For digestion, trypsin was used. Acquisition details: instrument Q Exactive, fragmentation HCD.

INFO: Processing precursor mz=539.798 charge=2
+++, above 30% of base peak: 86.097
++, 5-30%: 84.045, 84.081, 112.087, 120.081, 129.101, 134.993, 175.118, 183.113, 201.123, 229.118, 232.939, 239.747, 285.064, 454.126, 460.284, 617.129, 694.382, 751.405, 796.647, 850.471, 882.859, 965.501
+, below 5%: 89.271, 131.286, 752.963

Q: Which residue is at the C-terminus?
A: Arginine (R)

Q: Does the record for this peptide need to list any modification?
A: The answer is no.

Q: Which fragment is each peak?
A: 86.097 = Imm-L/I; 112.087 = Imm-R-NH3; 120.081 = Imm-F; 175.118 = y1; 201.123 = a2; 229.118 = b2; 460.284 = y4; 694.382 = y6; 751.405 = y7; 850.471 = y8; 965.501 = y9

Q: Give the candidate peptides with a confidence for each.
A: IDVGSFLTAR
Probability correct: 99%
Runners-up: none

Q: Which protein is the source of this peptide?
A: Farnesoic acid carboxyl-O-methyltransferase (FAMT, Q9FYC4), residues 184 to 193 (other genes whose proteins hold it: 4).

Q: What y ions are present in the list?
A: y1, y4, y6, y7, y8 and y9.